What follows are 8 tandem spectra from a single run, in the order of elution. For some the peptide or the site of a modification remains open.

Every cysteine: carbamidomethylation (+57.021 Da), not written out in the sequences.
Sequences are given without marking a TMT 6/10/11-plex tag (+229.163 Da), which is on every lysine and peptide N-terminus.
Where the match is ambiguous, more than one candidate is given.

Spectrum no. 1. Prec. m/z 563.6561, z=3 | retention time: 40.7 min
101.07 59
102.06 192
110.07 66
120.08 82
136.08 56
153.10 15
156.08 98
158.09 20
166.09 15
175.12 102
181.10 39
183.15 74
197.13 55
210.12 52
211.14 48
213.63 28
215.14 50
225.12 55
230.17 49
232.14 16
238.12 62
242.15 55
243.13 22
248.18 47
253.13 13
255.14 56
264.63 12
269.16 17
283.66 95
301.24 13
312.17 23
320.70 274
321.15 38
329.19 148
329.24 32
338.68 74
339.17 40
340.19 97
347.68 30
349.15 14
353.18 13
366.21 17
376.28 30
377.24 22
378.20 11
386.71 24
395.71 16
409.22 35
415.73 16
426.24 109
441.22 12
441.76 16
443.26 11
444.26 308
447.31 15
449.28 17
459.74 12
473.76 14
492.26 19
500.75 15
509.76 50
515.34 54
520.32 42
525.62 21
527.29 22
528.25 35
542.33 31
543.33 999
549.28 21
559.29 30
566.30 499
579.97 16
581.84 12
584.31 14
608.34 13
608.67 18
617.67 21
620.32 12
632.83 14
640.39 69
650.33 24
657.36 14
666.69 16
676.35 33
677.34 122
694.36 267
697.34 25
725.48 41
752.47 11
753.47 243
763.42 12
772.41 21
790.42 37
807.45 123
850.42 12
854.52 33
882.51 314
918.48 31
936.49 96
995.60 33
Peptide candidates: not identified

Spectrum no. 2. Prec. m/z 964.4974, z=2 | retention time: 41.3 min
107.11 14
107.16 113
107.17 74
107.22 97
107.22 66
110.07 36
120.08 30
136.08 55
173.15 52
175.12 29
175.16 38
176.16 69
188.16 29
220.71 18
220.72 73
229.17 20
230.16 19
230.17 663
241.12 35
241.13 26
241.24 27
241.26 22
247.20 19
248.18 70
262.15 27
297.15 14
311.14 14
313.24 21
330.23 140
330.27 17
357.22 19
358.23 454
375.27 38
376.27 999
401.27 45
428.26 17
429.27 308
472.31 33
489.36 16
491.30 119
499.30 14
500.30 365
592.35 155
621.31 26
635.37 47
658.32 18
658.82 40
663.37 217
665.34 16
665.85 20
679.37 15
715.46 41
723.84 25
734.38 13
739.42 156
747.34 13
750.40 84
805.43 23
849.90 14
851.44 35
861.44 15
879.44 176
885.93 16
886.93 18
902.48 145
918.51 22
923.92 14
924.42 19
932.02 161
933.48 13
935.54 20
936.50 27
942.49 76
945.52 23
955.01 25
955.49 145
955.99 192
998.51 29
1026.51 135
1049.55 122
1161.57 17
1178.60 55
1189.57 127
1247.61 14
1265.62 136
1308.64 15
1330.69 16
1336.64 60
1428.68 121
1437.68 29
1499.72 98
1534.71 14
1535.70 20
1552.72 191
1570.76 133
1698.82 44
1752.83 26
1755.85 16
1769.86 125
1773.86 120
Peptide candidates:
1. QAAYSEFYFTDK (confidence 0.99)
Marked peaks: 376.27 (y1+), 230.17 (cleaved tag), 358.23 (b1+), 500.30 (b3+), 429.27 (b2+), 663.37 (b4+), 955.99 (p-NH3++), 1552.72 (b11+), 879.44 (b6+), 739.42 (y4+), 592.35 (y3+), 955.49 (p-H2O++), 902.48 (y5+), 330.23 (a1+), 1265.62 (y8+), 1026.51 (b7+), 1570.76 (y11+), 1189.57 (b8+), 1049.55 (y6+), 1428.68 (y9+), 491.30 (y2+), 1499.72 (y10+), 750.40 (b5+), 1336.64 (b9+), 1178.60 (y7+), 136.08 (imm Y), 635.37 (a4+), 401.27 (a2+), 851.44 (a6+), 472.31 (a3+), 120.08 (imm F), 998.51 (a7+), 1437.68 (b10+), 1535.70 (b11-H2O+ 13C), 1161.57 (y7-NH3+), 861.44 (b6-H2O+), 1308.64 (a9+), 1534.71 (b11-H2O+), 311.14 (internal FY), 1247.61 (y8-H2O+)

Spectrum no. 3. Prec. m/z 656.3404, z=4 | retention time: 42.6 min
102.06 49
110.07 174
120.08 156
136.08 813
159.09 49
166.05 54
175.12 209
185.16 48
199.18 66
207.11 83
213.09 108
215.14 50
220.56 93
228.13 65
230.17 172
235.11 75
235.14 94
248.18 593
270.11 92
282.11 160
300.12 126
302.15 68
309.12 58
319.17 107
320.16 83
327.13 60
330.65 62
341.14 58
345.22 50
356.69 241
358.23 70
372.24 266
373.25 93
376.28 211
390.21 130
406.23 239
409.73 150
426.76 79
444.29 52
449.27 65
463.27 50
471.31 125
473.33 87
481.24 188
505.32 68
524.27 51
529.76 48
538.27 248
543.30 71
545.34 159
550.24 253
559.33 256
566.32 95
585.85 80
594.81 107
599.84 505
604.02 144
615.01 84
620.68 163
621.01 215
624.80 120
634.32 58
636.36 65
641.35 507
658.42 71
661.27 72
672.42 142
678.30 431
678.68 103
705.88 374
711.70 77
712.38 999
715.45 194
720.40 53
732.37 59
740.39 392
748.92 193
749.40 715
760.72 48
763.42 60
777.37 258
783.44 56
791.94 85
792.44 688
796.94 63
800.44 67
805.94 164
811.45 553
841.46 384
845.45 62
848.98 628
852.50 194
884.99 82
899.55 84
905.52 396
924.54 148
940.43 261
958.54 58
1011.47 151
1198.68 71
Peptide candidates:
1. VLRPSDGMIPDSIAYVQCAGSR picked at isotope +1 (confidence 0.99)
Marked peaks: 136.08 (imm Y), 749.40 (b12++), 599.84 (b9++), 678.30 (y6+), 740.39 (b12-H2O++), 841.46 (b14++), 705.88 (b11++), 940.43 (y8+), 777.37 (y7+), 550.24 (y5+), 175.12 (y1+), 230.17 (cleaved tag), 805.94 (b13++), 282.11 (internal PSD-H2O), 1011.47 (y9+), 390.21 (y4+), 300.12 (internal PSD), 319.17 (y3+), 661.27 (y6-NH3+), 1198.68 (b9+), 543.30 (b8++), 302.15 (y3-NH3+), 449.27 (b6++), 796.94 (b13-H2O++), 330.65 (y6-H2O++)

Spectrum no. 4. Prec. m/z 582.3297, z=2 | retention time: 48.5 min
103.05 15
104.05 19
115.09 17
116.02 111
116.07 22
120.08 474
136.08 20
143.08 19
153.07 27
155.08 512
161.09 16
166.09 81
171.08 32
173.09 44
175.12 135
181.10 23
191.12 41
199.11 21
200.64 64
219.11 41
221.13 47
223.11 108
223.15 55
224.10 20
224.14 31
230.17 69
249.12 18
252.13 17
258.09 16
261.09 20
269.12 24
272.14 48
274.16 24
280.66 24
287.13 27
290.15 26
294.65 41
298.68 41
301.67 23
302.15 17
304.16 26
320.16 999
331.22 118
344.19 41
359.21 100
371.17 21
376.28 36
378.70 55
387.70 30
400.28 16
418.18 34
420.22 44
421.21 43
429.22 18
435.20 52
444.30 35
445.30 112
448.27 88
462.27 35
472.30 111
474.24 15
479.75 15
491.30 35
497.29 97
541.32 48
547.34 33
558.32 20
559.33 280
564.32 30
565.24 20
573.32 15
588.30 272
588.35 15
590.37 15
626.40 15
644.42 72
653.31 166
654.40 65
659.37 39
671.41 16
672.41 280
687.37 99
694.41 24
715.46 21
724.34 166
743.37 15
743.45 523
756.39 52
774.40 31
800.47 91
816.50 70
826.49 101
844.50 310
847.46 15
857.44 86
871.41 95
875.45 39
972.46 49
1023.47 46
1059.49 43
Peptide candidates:
1. EISIATPGF (confidence 0.99)
Marked peaks: 320.16 (y3+), 743.45 (b5+), 155.08 (internal PG), 120.08 (imm F), 844.50 (b6+), 559.33 (b3+), 672.41 (b4+), 331.22 (a1+), 472.30 (b2+), 223.11 (y2+), 826.49 (b6-H2O+), 359.21 (b1+), 166.09 (y1+), 644.42 (a4+), 816.50 (a6+), 230.17 (cleaved tag), 654.40 (b4-H2O+), 541.32 (b3-H2O+), 173.09 (internal AT), 421.21 (y4+), 444.30 (a2+), 181.10 (internal TP-H2O), 199.11 (internal TP), 715.46 (a5+), 302.15 (y3-H2O+), 474.24 (y5-H2O+), 573.32 (p-H2O++)

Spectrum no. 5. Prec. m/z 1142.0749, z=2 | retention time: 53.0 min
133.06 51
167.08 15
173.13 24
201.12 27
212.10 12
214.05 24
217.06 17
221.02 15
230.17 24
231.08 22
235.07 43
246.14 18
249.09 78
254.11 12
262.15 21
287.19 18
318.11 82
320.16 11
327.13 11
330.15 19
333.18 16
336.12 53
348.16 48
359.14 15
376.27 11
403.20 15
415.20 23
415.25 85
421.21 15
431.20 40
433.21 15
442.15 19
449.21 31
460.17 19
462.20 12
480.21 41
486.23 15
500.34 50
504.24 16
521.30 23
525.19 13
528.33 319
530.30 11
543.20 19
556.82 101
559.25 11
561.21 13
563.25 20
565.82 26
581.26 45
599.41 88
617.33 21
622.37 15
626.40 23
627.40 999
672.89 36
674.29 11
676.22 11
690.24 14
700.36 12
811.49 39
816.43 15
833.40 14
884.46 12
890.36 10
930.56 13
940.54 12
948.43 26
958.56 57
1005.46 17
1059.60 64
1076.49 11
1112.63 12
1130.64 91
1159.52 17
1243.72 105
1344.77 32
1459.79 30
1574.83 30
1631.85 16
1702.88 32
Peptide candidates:
1. GQLVPSFTALTDDGATM[+15.9949]SLN (confidence 0.99)
Marked peaks: 627.40 (b4+), 528.33 (b3+), 1243.72 (b10+), 1130.64 (b9+), 599.41 (a4+), 415.25 (b2+), 318.11 (internal TM[+15.9949]S-H2O), 249.09 (internal TM[+15.9949]), 1059.60 (b8+), 958.56 (b7+), 336.12 (internal TM[+15.9949]S), 133.06 (y1+), 500.34 (a3+), 348.16 (internal M[+15.9949]SL), 581.26 (y5+), 235.07 (internal M[+15.9949]S), 480.21 (y4+), 811.49 (b6+), 1344.77 (b11+), 1702.88 (b15+), 449.21 (internal TM[+15.9949]SL), 1459.79 (b12+), 1574.83 (b13+), 201.12 (internal SL), 173.13 (internal SL-CO), 230.17 (cleaved tag), 231.08 (internal TM[+15.9949]-H2O), 617.33 (internal PSFTAL), 563.25 (y5-H2O+), 330.15 (internal M[+15.9949]SL-H2O), 246.14 (y2+), 287.19 (b1+), 217.06 (internal M[+15.9949]S-H2O), 333.18 (y3+), 1631.85 (b14+), 504.24 (internal PSFTA), 433.21 (internal PSFT), 930.56 (a7+), 940.54 (b7-H2O+), 1112.63 (b9-H2O+), 462.20 (y4-H2O+), 320.16 (internal FTA)

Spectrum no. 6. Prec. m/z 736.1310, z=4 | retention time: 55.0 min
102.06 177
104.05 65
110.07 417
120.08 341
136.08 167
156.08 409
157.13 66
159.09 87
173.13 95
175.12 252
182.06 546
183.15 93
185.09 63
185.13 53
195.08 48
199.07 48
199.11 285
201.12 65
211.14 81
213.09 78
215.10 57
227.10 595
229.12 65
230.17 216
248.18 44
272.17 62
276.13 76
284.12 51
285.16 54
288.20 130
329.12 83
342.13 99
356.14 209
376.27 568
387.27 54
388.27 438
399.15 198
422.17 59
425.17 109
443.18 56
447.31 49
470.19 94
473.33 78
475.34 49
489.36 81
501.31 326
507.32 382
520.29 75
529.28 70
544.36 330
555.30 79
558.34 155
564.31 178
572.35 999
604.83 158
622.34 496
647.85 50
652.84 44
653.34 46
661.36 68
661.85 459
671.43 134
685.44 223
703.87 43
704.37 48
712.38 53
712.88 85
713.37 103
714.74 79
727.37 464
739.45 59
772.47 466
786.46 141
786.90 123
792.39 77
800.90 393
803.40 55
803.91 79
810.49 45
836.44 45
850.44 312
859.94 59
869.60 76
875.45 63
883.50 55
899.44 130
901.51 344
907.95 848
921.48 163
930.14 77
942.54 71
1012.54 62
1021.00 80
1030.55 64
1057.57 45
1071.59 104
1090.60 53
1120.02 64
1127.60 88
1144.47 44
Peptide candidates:
1. TLNIN[+0.9840]GVEHNMFVDPEESLANVLR (confidence 0.99)
Marked peaks: 572.35 (y5+), 907.95 (b14++), 227.10 (internal PE), 772.47 (y7+), 727.37 (b11++), 661.85 (b10++), 110.07 (imm H), 800.90 (b12++), 901.51 (y8+), 120.08 (imm F), 501.31 (y4+), 850.44 (b13++), 199.11 (internal PE-CO), 175.12 (y1+), 685.44 (y6+), 230.17 (cleaved tag), 356.14 (internal PEE), 564.31 (y10++), 102.06 (imm E), 604.83 (b9++), 558.34 (b3+), 786.46 (b5+), 671.43 (b4+), 288.20 (y2+), 899.44 (b14-NH3++), 1071.59 (b8+), 342.13 (internal DPE), 173.13 (internal SL-CO), 1127.60 (y10+), 1021.00 (b16++), 555.30 (y10-H2O++), 213.09 (internal DP), 792.39 (b12-NH3++), 942.54 (b7+), 157.13 (internal LA-CO), 229.12 (internal IN[+0.9840]), 104.05 (imm M), 201.12 (internal SL), 1120.02 (b18-H2O++), 1030.55 (y9+), 185.09 (internal DP-CO), 1012.54 (y9-H2O+), 215.10 (internal VD), 443.18 (internal PEES), 883.50 (y8-H2O+), 285.16 (internal ANV), 387.27 (y3+), 185.13 (internal LA), 653.34 (b10-NH3++), 652.84 (b10-H2O++)

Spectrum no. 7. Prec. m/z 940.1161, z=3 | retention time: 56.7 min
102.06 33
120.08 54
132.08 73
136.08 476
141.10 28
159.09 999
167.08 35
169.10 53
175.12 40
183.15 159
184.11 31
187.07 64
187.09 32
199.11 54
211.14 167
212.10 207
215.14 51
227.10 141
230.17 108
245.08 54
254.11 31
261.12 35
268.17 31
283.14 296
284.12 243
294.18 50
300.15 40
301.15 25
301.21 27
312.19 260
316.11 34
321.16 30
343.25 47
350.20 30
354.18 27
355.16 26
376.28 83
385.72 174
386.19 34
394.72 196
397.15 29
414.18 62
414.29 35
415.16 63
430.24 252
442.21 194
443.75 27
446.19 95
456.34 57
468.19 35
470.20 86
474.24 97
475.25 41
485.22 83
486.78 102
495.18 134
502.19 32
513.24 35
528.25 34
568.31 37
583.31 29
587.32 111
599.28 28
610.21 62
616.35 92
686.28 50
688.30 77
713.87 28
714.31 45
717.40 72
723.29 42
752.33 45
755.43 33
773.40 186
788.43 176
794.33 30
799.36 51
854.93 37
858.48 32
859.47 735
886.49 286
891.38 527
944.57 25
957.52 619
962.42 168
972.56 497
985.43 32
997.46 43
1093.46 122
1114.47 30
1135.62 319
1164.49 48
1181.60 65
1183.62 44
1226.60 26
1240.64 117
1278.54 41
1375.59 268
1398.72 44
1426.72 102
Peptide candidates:
1. EDIWLAPEGW[+15.9949]PNAMAPALDCCR picked at isotope +1 (confidence 0.90)
Marked peaks: 159.09 (imm W), 957.52 (b6+), 891.38 (y7+), 283.14 (internal PNA), 886.49 (b5+), 1375.59 (y12+), 284.12 (internal PEG), 773.40 (b4+), 962.42 (y8+), 495.18 (y3+), 1093.46 (y9+), 1240.64 (b9+), 587.32 (b3+), 230.17 (cleaved tag), 474.24 (b2+), 446.19 (y7++), 485.22 (internal W[+15.9949]PNA), 688.30 (y12++), 414.18 (internal W[+15.9949]PN), 610.21 (y4+), 1164.49 (y10+), 1183.62 (b8+), 723.29 (y5+), 1278.54 (y11+), 300.15 (internal ALD), 175.12 (y1+), 102.06 (imm E), 794.33 (y6+), 355.16 (internal APEG)

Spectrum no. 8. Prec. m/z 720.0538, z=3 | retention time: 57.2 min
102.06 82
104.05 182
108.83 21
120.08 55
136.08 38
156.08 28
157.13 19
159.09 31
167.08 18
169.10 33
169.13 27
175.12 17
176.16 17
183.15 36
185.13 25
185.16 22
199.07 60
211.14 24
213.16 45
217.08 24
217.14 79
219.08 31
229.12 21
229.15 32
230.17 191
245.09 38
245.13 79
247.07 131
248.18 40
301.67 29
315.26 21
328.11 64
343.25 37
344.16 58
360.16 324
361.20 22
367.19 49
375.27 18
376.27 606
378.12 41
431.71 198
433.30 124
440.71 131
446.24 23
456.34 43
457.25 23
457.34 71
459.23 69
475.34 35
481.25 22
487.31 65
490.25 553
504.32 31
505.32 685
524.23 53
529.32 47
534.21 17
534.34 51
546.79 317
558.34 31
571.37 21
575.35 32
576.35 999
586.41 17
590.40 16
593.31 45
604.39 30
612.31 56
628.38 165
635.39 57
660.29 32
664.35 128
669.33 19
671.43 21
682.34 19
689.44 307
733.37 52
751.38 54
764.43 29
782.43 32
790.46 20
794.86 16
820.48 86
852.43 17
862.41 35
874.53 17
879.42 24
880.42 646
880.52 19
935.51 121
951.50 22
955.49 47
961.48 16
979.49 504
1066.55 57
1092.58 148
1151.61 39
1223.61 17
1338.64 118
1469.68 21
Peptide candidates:
1. SEFASEVLMDMLAEK (confidence 0.90)
Marked peaks: 576.35 (y3+), 505.32 (y2+), 880.42 (b6+), 376.27 (y1+), 979.49 (b7+), 360.16 (internal LMD), 689.44 (y4+), 230.17 (cleaved tag), 104.05 (imm M), 1092.58 (b8+), 247.07 (internal MD), 664.35 (b4+), 935.51 (y6+), 1338.64 (b10+), 820.48 (y5+), 102.06 (imm E), 245.13 (internal LM), 217.14 (internal LM-CO), 459.23 (internal VLMD), 487.31 (y2-H2O+), 199.07 (internal SE-H2O), 1066.55 (y7+), 120.08 (imm F), 751.38 (b5+), 733.37 (b5-H2O+), 213.16 (internal VL), 593.31 (b3+), 378.12 (internal MDM), 862.41 (b6-H2O+), 219.08 (internal MD-CO), 558.34 (y3-H2O+), 185.13 (internal LA), 217.08 (internal SE), 446.24 (b2+), 185.16 (internal VL-CO), 951.50 (a7+), 671.43 (y4-H2O+), 1469.68 (b11+), 229.12 (internal EV), 157.13 (internal LA-CO), 1223.61 (b9+), 852.43 (a6+), 961.48 (b7-H2O+)

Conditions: The biological source of the sample is Oceanidesulfovibrio marinus. Cells lysed by sonication in 8 M urea; reduced, alkylated, trypsin digested; TMT labelled, pooled; high-pH reverse-phase fractionation; nanoLC-MS/MS on Q Exactive Plus, NSI positive mode, data-dependent acquisition. Conditions of this sample: run type: fraction series; strain: CS1; material: cells. Peptides were generated by digestion with trypsin. The spectra come from Q Exactive Plus, and fragmentation was by HCD.